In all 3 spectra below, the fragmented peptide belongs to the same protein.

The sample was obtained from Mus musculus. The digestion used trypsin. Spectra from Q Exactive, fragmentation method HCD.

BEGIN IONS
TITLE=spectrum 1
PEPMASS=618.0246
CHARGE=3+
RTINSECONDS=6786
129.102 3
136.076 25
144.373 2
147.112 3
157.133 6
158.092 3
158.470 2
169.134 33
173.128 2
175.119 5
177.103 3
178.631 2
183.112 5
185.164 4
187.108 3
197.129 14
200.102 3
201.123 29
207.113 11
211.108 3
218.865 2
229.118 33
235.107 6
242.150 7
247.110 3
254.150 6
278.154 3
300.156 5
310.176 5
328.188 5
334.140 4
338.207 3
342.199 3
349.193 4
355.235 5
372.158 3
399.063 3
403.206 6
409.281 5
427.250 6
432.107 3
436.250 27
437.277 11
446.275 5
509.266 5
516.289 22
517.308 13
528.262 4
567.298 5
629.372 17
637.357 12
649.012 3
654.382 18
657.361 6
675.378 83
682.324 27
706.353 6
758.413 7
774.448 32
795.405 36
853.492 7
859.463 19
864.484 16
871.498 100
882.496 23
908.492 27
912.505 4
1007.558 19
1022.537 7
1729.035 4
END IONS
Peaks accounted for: 175.119 = y1; 446.275 = y4; 517.308 = y5; 675.378 = y7; 774.448 = y8; 871.498 = y9; 436.250 = y9²⁺; 242.150 = b2; 355.235 = b3; 654.382 = b6; 882.496 = b8; 158.092 = y1-NH3; 657.361 = y7-H2O; 853.492 = y9-H2O; 427.250 = y9-H2O²⁺; 338.207 = b3-NH3; 437.277 = b4-NH3; 637.357 = b6-NH3; 864.484 = b8-H2O; 169.134 = VP-CO internal; 197.129 = VP internal; 201.123 = VE-CO internal; 211.108 = VE-H2O internal; 229.118 = VE internal; 254.150 = PVG internal; 300.156 = VEA internal; 328.188 = IDV internal; 342.199 = LVE internal
Call: QLLVEAIDVPVGTATLGR
Confidence in the match: almost certain, 99%

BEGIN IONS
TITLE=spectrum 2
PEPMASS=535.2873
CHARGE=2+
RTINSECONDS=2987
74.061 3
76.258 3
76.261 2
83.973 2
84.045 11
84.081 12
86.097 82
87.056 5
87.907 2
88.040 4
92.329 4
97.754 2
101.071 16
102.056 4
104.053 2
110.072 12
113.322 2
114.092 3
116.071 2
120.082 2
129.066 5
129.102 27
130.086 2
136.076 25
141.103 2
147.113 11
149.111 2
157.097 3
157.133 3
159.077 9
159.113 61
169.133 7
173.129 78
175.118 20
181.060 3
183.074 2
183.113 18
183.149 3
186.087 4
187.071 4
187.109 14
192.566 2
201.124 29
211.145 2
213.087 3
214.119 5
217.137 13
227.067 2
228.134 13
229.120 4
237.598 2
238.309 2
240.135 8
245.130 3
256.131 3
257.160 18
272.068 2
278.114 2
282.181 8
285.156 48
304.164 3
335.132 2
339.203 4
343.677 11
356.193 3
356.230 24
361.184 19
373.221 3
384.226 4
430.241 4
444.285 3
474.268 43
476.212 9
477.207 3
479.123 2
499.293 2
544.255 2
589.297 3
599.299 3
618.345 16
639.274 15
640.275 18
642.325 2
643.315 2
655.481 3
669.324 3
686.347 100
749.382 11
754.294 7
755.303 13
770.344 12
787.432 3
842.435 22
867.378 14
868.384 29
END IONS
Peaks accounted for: 175.118 = y1; 373.221 = y3; 474.268 = y4; 589.297 = y5; 686.347 = y6; 343.677 = y6²⁺; 842.435 = y8; 129.066 = b2; 228.134 = b3; 285.156 = b4; 384.226 = b5; 356.193 = y3-NH3; 669.324 = y6-NH3; 101.071 = a2; 257.160 = a4; 356.230 = a5; 74.061 = T immonium; 88.040 = D immonium
Call: GAVGVPDTPTR
Confidence in the match: almost certain, 99%

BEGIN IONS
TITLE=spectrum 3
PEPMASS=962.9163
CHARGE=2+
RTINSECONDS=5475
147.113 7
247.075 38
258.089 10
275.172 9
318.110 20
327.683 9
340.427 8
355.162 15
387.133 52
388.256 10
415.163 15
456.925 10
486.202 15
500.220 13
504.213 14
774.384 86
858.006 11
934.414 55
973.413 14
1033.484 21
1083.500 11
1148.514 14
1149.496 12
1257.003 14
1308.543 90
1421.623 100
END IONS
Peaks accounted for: 147.113 = y1; 275.172 = y2; 388.256 = y3; 774.384 = y6; 934.414 = y7; 1033.484 = y8; 1148.514 = y9; 1308.543 = y10; 1421.623 = y11; 247.075 = b2; 318.110 = b3; 504.213 = b5; 387.133 = b4-H2O; 486.202 = b5-H2O; 973.413 = b9-H2O; 258.089 = C(cam)P internal; 500.220 = PC(cam)EL internal
Call: MDASVIC(cam)DVC(cam)PC(cam)ELQK
Confidence in the match: almost certain, 99%

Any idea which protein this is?
Integrin beta-4 (Itgb4, A2A863).